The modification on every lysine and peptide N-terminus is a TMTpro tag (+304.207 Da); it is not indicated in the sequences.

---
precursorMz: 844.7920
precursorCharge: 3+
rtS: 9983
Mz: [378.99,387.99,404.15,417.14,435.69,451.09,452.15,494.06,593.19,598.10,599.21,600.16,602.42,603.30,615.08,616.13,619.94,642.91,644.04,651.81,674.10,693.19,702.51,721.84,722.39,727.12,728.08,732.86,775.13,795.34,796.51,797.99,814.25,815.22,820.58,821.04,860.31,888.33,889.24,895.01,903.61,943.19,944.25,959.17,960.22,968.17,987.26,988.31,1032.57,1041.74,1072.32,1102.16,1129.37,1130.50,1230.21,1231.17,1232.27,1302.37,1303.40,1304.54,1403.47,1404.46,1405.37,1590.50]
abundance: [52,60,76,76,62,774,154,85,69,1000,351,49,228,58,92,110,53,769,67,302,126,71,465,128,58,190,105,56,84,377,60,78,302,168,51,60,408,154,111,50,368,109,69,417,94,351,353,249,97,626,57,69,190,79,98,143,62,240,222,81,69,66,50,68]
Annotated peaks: 387.99: b5++, 404.15: b1, 451.09: y1, 452.15: y1 isotope, 494.06: b7++, 593.19: b9-H2O++, 598.10: y2, 599.21: y2 isotope, 602.42: b9++, 616.13: y8++, 642.91: b10-H2O++, 651.81: b10++, 674.10: b4, 693.19: b11-H2O++, 702.51: b11++, 721.84: b12-H2O++, 727.12: y3, 728.08: y3 isotope, 775.13: b5, 795.34: b13++, 814.25: y4, 815.22: y4 isotope, 860.31: b14++ or a6, 888.33: b6, 889.24: b6 isotope, 903.61: b15++, 943.19: y5, 944.25: y5 isotope, 968.17: b16++, 987.26: b7, 988.31: b7 isotope, 1032.57: b17-H2O++, 1041.74: b17++, 1072.32: y6, 1129.37: y7, 1130.50: y7 isotope, 1403.47: b11, 1404.46: b11 isotope
Assignment: VGNVTLVDTVTGEESEFK (confidence 99%)
PTMs: only the fixed ones
Monoisotopic mass: 2531.3616 Da
Explained intensity: 79%
Precursor neutral mass: 2531.354 Da
Order not fixed by the main ion series: G2-V4, D8-T9

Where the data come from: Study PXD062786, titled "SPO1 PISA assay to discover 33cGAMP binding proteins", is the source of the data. Organism: Bacillus phage SPO1. Infected lysate plus ligand (200 µM) heated 48–58 °C; soluble fraction reduced, alkylated, precipitated, trypsin/LysC digested, TMTpro 16-plex labelled, pooled, high-pH fractionated (6); Orbitrap Eclipse with FAIMS, 180-min nanoLC, SPS-MS3 quantification. Conditions of this sample: material: phage-infected cell lysate; extract: soluble protein after heat treatment (PISA); multiplexed conditions: buffer control, 3′3′-cGAMP 200 µM, 3′3′-cGG 200 µM; heat gradient 48–58 °C. Peptides were generated by digestion with trypsin. Setup: Orbitrap Eclipse, CID. Low-resolution MS/MS; allow 0.5 m/z on fragment masses.